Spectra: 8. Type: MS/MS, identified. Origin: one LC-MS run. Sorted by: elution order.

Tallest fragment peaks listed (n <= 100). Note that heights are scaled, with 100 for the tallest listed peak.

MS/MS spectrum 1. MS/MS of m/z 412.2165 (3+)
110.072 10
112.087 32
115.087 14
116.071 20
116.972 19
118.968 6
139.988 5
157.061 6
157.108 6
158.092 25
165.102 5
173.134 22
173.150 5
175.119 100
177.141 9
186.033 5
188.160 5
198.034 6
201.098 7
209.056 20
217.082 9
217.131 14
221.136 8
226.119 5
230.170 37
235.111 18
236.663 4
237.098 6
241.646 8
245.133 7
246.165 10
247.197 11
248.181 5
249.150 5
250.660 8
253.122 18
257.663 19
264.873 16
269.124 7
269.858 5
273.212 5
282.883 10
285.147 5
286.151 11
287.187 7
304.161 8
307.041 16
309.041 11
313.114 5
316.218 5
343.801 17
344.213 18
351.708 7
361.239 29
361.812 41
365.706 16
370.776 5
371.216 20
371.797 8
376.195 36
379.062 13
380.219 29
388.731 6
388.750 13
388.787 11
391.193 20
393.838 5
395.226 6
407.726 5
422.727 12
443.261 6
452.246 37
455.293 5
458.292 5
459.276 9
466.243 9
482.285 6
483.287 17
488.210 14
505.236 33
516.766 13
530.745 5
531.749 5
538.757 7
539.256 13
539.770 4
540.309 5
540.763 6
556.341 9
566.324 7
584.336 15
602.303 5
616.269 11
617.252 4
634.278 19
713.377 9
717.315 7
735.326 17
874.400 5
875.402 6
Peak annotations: 175.119: y1 | 304.161: y2 | 391.193: y3 | 505.236: y4 | 253.122: y4++ | 634.278: y5 | 735.326: y6 | 344.213: b1 | 250.660: b2++ | 365.706: b4++ | 422.727: b5++ | 466.243: b6++ | 157.108: y1-H2O | 158.092: y1-NH3 | 286.151: y2-H2O | 488.210: y4-NH3 | 616.269: y5-H2O | 617.252: y5-NH3 | 717.315: y6-H2O | 874.400: y7-NH3 | 483.287: b2-NH3 | 584.336: b3-NH3 | 713.377: b4-NH3 | 316.218: a1 | 112.087: imm(R-NH3) | 230.170: cleaved tag
Best candidate: (+229.16)-NRTENSER
Reliability: 99%
Competing matches: none
Modifications: a TMT 6/10/11-plex tag on the N-terminus; Error: +1.0 ppm; Explained intensity: 38%; Bonds covered: 7 of 7; Protein match: Ras GTPase-activating-like protein IQGAP1 (IQGAP1, P46940)

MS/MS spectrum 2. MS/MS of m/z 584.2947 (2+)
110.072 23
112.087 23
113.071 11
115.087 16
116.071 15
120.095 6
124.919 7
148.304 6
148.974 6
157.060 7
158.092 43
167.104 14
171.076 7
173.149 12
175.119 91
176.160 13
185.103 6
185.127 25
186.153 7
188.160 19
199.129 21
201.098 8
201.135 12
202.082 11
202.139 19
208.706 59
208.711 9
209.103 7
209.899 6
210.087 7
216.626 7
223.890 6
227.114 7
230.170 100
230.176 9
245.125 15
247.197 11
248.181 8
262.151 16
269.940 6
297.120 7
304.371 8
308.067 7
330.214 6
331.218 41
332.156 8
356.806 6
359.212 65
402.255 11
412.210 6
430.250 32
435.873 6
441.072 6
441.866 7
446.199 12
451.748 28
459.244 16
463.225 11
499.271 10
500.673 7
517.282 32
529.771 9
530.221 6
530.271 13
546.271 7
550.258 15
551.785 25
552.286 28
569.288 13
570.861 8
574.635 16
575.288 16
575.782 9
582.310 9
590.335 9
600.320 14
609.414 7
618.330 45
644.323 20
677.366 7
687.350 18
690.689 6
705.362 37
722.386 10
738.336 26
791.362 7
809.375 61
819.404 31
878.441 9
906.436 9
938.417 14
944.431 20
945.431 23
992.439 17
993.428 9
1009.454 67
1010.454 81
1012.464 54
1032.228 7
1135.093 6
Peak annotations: 175.119: y1 | 262.151: y2 | 463.225: y4 | 550.258: y5 | 738.336: y7 | 809.375: y8 | 359.212: b1 | 430.250: b2 | 517.282: b3 | 618.330: b4 | 705.362: b5 | 819.404: b6 | 906.436: b7 | 158.092: y1-NH3 | 245.125: y2-NH3 | 332.156: y3-NH3 | 446.199: y4-NH3 | 791.362: y8-H2O | 499.271: b3-H2O | 600.320: b4-H2O | 687.350: b5-H2O | 331.218: a1 | 402.255: a2 | 590.335: a4 | 677.366: a5 | 878.441: a7 | 575.288: p-H2O++ | 575.782: p-NH3++ | 112.087: imm(R-NH3) | 230.170: cleaved tag
Best candidate: (+229.16)-EASTSNSSR
Reliability: 99%
Competing matches: none
Modifications: a TMT 6/10/11-plex tag on the N-terminus; Error: +1.6 ppm; Explained intensity: 45%; Bonds covered: 8 of 8; Protein match: Immunoglobulin-binding protein 1 (IGBP1, P78318)

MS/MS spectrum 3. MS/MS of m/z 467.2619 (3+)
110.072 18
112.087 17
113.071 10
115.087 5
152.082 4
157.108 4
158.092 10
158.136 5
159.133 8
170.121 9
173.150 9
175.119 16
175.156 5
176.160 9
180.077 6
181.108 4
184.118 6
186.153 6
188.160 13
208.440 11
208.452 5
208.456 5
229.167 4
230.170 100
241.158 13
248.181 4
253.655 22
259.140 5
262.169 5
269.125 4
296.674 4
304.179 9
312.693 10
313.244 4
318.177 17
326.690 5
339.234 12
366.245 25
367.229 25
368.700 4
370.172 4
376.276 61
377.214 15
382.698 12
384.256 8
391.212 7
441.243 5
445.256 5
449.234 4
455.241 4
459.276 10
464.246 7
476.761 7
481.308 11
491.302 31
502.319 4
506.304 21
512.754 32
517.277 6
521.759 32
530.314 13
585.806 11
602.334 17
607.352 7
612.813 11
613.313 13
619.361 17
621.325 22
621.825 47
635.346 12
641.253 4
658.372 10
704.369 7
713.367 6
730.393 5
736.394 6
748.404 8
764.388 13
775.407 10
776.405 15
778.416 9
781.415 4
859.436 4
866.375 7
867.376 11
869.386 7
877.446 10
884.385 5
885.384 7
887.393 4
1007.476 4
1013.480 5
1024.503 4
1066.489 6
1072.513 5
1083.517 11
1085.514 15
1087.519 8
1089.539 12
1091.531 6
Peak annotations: 376.276: y1 | 491.302: y2 | 619.361: y3 | 748.404: y4 | 877.446: y5 | 517.277: y6++ | 367.229: b1 | 184.118: b1++ | 262.169: b2++ | 326.690: b3++ | 781.415: b4 | 391.212: b4++ | 455.241: b5++ | 1024.503: b6 | 512.754: b6++ | 602.334: y3-NH3 | 730.393: y4-H2O | 859.436: y5-H2O | 506.304: b2-NH3 | 253.655: b2-NH3++ | 635.346: b3-NH3 | 318.177: b3-NH3++ | 764.388: b4-NH3 | 382.698: b4-NH3++ | 1007.476: b6-NH3 | 339.234: a1 | 110.072: imm(H) | 112.087: imm(R-NH3) | 230.170: cleaved tag
Best candidate: (+229.16)-HREEQDK(+229.16)
Reliability: 99%
Competing matches: none
Modifications: a TMT 6/10/11-plex tag on the N-terminus and a TMT 6/10/11-plex tag on K7; Error: +1.2 ppm; Explained intensity: 44%; Bonds covered: 6 of 6

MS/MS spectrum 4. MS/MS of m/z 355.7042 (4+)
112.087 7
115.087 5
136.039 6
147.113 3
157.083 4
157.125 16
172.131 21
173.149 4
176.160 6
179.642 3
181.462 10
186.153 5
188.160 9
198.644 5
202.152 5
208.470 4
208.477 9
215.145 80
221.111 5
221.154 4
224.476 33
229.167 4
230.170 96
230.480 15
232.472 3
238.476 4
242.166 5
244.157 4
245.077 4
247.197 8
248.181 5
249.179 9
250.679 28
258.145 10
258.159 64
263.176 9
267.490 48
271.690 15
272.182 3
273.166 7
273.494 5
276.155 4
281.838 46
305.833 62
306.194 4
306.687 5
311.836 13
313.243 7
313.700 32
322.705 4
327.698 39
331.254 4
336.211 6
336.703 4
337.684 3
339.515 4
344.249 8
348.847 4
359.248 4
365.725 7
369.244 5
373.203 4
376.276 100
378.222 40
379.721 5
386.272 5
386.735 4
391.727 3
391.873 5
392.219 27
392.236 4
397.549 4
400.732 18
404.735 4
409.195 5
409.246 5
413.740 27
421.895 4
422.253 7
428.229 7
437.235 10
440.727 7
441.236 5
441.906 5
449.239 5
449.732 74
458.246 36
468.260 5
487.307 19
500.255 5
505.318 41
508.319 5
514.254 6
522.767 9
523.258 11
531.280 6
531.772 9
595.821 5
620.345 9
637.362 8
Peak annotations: 376.276: y1 | 505.318: y2 | 620.345: y3 | 386.272: b1 | 271.690: b2++ | 181.462: b2+++ | 336.211: b3++ | 224.476: b3+++ | 400.732: b4++ | 267.490: b4+++ | 458.246: b5++ | 305.833: b5+++ | 522.767: b6++ | 348.847: b6+++ | 359.248: y1-NH3 | 487.307: y2-H2O | 244.157: y2-H2O++ | 263.176: b2-NH3++ | 327.698: b3-NH3++ | 391.727: b4-H2O++ | 392.219: b4-NH3++ | 449.239: b5-H2O++ | 449.732: b5-NH3++ | 514.254: b6-NH3++ | 245.077: int(ED) | 112.087: imm(R-NH3) | 230.170: cleaved tag
Best candidate: (+229.16)-RREEDEK(+229.16)
Reliability: 98%
Competing matches: none
Modifications: a TMT 6/10/11-plex tag on the N-terminus and a TMT 6/10/11-plex tag on K7; Error: -0.5 ppm; Explained intensity: 49%; Bonds covered: 6 of 6; Protein match: Unconventional myosin-VI (MYO6, Q9UM54)

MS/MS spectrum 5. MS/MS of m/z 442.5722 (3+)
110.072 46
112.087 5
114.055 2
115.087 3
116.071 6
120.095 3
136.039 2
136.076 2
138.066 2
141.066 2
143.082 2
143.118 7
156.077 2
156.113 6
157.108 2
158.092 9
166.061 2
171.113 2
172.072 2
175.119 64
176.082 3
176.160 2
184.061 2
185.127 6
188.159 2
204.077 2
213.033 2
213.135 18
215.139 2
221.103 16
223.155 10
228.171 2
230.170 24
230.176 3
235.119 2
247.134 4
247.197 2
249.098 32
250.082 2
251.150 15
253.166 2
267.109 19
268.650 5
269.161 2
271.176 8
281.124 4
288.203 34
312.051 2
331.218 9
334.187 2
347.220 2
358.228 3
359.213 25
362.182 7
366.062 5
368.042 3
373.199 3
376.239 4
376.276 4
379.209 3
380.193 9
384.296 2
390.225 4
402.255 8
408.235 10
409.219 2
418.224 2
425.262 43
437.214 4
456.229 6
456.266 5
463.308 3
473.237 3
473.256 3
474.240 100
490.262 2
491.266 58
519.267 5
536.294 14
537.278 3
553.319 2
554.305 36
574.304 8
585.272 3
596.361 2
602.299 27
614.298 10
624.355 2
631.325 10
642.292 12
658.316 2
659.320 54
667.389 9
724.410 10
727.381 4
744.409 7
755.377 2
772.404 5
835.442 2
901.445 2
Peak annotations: 175.119: y1 | 288.203: y2 | 425.262: y3 | 213.135: y3++ | 554.305: y4 | 667.389: y5 | 724.410: y6 | 359.213: b1 | 474.240: b2 | 602.299: b3 | 659.320: b4 | 772.404: b5 | 901.445: b6 | 157.108: y1-H2O | 158.092: y1-NH3 | 271.176: y2-NH3 | 408.235: y3-NH3 | 536.294: y4-H2O | 537.278: y4-NH3 | 268.650: y4-H2O++ | 835.442: y7-NH3 | 418.224: y7-NH3++ | 456.229: b2-H2O | 585.272: b3-NH3 | 642.292: b4-NH3 | 755.377: b5-NH3 | 331.218: a1 | 574.304: a3 | 631.325: a4 | 744.409: a5 | 143.118: int(GL-CO) | 171.113: int(GL) | 223.155: int(HL-CO) | 249.098: int(EH-H2O) | 251.150: int(HL) | 267.109: int(EH) | 362.182: int(LEH-H2O) | 380.193: int(LEH) | 437.214: int(GLEH) | 110.072: imm(H) | 112.087: imm(R-NH3) | 230.170: cleaved tag
Best candidate: (+229.16)-EDQGLEHLR
Reliability: 99%
Competing matches: none
Modifications: a TMT 6/10/11-plex tag on the N-terminus; Error: +0.7 ppm; Explained intensity: 75%; Bonds covered: 8 of 8; Protein match: Hexokinase HKDC1 (HKDC1, Q2TB90)

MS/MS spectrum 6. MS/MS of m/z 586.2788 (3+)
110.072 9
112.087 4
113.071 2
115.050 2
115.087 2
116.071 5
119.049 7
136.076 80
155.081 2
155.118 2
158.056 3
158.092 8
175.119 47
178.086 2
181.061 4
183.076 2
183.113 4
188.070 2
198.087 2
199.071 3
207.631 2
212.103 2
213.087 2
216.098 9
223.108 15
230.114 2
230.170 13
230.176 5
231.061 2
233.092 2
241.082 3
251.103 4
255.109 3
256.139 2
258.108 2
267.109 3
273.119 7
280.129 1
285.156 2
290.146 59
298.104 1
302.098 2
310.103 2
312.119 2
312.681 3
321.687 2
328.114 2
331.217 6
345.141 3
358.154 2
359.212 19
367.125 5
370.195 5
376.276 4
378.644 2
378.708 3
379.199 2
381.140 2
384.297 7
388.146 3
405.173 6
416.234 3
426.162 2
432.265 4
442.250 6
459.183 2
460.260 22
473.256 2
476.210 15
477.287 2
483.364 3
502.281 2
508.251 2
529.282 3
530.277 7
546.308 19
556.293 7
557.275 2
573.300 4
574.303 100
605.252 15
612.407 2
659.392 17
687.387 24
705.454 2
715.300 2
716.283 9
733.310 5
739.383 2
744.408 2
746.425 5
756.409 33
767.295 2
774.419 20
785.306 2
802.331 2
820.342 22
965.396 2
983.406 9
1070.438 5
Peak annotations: 175.119: y1 | 290.146: y2 | 405.173: y3 | 476.210: y4 | 605.252: y5 | 733.310: y6 | 820.342: y7 | 983.406: y8 | 1070.438: y9 | 359.212: b1 | 460.260: b2 | 574.303: b3 | 687.387: b4 | 774.419: b5 | 158.092: y1-NH3 | 273.119: y2-NH3 | 388.146: y3-NH3 | 459.183: y4-NH3 | 715.300: y6-H2O | 716.283: y6-NH3 | 358.154: y6-H2O++ | 802.331: y7-H2O | 965.396: y8-H2O | 442.250: b2-H2O | 556.293: b3-H2O | 557.275: b3-NH3 | 756.409: b5-H2O | 331.217: a1 | 432.265: a2 | 546.308: a3 | 659.392: a4 | 746.425: a5 | 198.087: int(TN-H2O) | 216.098: int(TN) | 223.108: int(SY-CO) | 230.114: int(QE-CO) | 231.061: int(DD) | 233.092: int(SY-H2O) | 251.103: int(SY) | 258.108: int(QE) | 302.098: int(ADD) | 345.141: int(SQE) | 112.087: imm(R-NH3) | 136.076: imm(Y) | 230.170: cleaved tag
Best candidate: (+229.16)-ETNISYSQEADDR
Reliability: 99%
Competing matches: none
Modifications: a TMT 6/10/11-plex tag on the N-terminus; Error: +1.8 ppm; Explained intensity: 80%; Bonds covered: 12 of 12; Protein match: Alkyldihydroxyacetonephosphate synthase, peroxisomal (AGPS, O00116)

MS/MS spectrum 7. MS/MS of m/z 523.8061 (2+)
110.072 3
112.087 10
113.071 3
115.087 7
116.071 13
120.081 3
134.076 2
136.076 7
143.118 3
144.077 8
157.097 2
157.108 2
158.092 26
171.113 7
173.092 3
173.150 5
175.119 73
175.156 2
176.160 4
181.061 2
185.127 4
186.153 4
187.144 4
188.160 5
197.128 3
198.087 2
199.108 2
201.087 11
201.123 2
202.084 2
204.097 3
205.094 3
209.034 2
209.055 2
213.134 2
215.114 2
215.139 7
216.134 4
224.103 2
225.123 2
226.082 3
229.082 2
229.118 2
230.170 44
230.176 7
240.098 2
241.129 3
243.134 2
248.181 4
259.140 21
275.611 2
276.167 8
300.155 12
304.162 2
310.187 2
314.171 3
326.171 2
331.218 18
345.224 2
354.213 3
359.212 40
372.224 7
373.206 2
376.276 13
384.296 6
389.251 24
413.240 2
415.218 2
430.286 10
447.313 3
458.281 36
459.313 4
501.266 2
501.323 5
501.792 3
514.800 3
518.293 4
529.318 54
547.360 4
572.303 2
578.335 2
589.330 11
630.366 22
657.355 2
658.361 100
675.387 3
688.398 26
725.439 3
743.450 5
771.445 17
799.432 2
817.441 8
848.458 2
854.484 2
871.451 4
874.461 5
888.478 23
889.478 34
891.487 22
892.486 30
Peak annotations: 175.119: y1 | 276.167: y2 | 389.251: y3 | 518.293: y4 | 589.330: y5 | 688.398: y6 | 359.212: b1 | 458.281: b2 | 529.318: b3 | 658.361: b4 | 771.445: b5 | 157.108: y1-H2O | 158.092: y1-NH3 | 259.140: y2-NH3 | 372.224: y3-NH3 | 501.266: y4-NH3 | 572.303: y5-NH3 | 854.484: b6-H2O | 331.218: a1 | 430.286: a2 | 501.323: a3 | 630.366: a4 | 743.450: a5 | 514.800: p-H2O++ | 143.118: int(VA-CO) | 171.113: int(VA) | 173.092: int(AE-CO) | 187.144: int(LT-CO) | 197.128: int(LT-H2O) | 201.087: int(AE) | 215.139: int(LT) | 225.123: int(EL-H2O) | 243.134: int(EL) | 300.155: int(VAE) | 314.171: int(AEL) | 413.240: int(VAEL) | 415.218: int(AELT) | 112.087: imm(R-NH3) | 230.170: cleaved tag
Best candidate: (+229.16)-EVAELTR
Reliability: 99%
Competing matches: none
Modifications: a TMT 6/10/11-plex tag on the N-terminus; Error: +0.6 ppm; Explained intensity: 67%; Bonds covered: 6 of 6; Protein match: Spectrin beta chain, non-erythrocytic 1 (SPTBN1, Q01082)

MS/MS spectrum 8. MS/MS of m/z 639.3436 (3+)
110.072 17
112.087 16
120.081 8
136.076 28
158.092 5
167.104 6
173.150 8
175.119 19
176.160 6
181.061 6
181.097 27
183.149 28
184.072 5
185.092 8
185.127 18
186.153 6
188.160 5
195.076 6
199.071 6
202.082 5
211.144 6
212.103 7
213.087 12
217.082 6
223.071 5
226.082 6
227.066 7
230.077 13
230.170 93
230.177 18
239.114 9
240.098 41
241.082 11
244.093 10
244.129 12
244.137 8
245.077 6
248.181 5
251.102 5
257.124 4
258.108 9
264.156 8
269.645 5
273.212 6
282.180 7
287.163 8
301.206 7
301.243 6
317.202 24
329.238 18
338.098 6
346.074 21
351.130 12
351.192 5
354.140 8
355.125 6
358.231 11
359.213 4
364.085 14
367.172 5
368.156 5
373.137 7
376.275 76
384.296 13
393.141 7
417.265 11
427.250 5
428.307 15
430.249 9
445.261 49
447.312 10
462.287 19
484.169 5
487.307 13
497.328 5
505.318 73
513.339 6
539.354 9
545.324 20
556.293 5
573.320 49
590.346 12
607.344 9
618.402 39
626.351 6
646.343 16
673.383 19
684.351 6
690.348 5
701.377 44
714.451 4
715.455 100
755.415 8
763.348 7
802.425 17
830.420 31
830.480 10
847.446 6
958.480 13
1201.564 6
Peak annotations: 376.275: y1 | 505.318: y2 | 618.402: y3 | 715.455: y4 | 358.231: y4++ | 830.480: y5 | 317.202: b1 | 445.261: b2 | 573.320: b3 | 701.377: b4 | 830.420: b5 | 958.480: b6 | 1201.564: b8 | 487.307: y2-H2O | 427.250: b2-H2O | 556.293: b3-NH3 | 684.351: b4-NH3 | 417.265: a2 | 545.324: a3 | 673.383: a4 | 802.425: a5 | 230.170: cleaved tag
Best candidate: (+229.16)-SQQQEQQDPLEK(+229.16)
Reliability: 99%
Competing matches: none
Modifications: a TMT 6/10/11-plex tag on the N-terminus and a TMT 6/10/11-plex tag on K12; Error: +1.9 ppm; Explained intensity: 48%; Bonds covered: 11 of 11; Protein match: Cytoplasmic polyadenylation element-binding protein 4 (CPEB4, Q17RY0)

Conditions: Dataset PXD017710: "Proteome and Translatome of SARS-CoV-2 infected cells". The sample was taken from Homo sapiens. Sample conditions: run type: fraction series; material: cells; fraction: 1. Proteolytic enzyme: trypsin. Tandem mass spectra were obtained on Q Exactive HF by means of HCD fragmentation.